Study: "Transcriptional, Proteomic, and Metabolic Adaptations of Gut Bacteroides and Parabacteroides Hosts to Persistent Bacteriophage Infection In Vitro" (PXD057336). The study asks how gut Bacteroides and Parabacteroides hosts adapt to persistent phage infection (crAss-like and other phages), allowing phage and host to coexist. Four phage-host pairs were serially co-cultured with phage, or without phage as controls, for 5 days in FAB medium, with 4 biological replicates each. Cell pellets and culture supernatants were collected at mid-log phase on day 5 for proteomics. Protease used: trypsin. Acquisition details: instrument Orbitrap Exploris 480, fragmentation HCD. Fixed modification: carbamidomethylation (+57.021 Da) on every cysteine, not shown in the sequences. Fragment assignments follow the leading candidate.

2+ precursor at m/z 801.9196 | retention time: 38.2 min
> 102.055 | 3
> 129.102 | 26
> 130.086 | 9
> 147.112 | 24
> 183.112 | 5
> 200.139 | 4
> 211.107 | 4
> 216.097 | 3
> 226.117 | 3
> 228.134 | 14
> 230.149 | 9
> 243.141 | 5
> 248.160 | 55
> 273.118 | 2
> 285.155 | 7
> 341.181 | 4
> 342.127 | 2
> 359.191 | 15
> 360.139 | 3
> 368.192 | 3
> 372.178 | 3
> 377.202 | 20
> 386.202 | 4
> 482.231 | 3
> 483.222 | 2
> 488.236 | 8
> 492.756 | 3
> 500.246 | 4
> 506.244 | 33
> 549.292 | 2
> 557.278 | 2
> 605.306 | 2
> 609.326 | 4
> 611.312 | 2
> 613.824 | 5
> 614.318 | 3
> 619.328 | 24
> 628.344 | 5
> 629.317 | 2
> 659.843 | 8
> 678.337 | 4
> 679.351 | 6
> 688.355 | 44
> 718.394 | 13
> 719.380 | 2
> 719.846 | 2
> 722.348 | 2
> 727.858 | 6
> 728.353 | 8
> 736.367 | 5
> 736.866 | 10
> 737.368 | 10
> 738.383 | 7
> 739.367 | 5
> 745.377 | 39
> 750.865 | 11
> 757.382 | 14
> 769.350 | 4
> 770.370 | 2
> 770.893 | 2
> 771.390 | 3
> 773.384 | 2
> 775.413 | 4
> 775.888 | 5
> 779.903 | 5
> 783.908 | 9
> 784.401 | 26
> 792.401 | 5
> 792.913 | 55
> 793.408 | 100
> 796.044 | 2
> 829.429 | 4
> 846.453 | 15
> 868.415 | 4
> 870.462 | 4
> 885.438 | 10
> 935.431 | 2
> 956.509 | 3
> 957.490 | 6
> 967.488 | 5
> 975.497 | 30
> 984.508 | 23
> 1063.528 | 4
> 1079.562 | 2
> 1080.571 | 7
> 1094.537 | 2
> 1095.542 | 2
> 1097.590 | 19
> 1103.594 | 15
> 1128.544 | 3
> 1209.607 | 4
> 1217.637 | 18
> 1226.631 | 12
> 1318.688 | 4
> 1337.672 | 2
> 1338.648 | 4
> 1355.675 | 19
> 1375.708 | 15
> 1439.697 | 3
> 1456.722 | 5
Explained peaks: y1+ +K 147.112, y2+ +T 248.160, y3+ +E 377.202, y4+ +E 506.244, y5+ +I 619.328, y6+ +V 718.394, y7+ +Q 846.453, y8+ +E 975.497, y9+ +K 1103.594, y10+ +N 1217.637, y10++ 609.326, y11+ +T 1318.688, y11++ 659.843, y12+ +G 1375.708, y12++ 688.355, y13++ +N 745.377, b2+ +LN 228.134, b3+ +G 285.155, b4+ +T 386.202, b5+ +N 500.246, b6+ +K 628.344, b7+ +E 757.382, b8+ +Q 885.438, b9+ +V 984.508, b9++ 492.756, b10+ +I 1097.590, b11+ +E 1226.631, b11++ 613.824, b12+ +E 1355.675, b12++ 678.337, b13+ +T 1456.722, y1-H2O+ 129.102, y1-NH3+ 130.086, y2-H2O+ 230.149, y3-H2O+ 359.191, y4-H2O+ 488.236, y7-NH3+ 829.429, y8-H2O+ 957.490, y12-H2O++ 679.351, y13-H2O++ 736.367, y13-NH3++ 736.866, b2-NH3+ 211.107, b4-H2O+ 368.192, b5-H2O+ 482.231, b5-NH3+ 483.222, b6-NH3+ 611.312, b7-H2O+ 739.367, b8-NH3+ 868.415, b9-NH3+ 967.488, b10-NH3+ 1080.571, b11-NH3+ 1209.607, b11-NH3++ 605.306, b12-H2O+ 1337.672, b12-NH3+ 1338.648, b13-NH3+ 1439.697, a2+ 200.139, a9+ 956.509, precursor-H2O++ 792.913, precursor-NH3++ 793.408, internal TN 216.097, internal NGT 273.118, internal EET-H2O 342.127, internal EET 360.139, internal IEE 372.178, imm. E 102.055, y13-NH3++ iso1 737.368
What it could be: {"LNGTNKEQVIEETK": "firm"}
Calculated monoisotopic mass: 1601.8261 Da
Explained intensity: 85%
Backbone bonds with an ion: 13 of 13
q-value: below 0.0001
Neutral mass: 1601.825 Da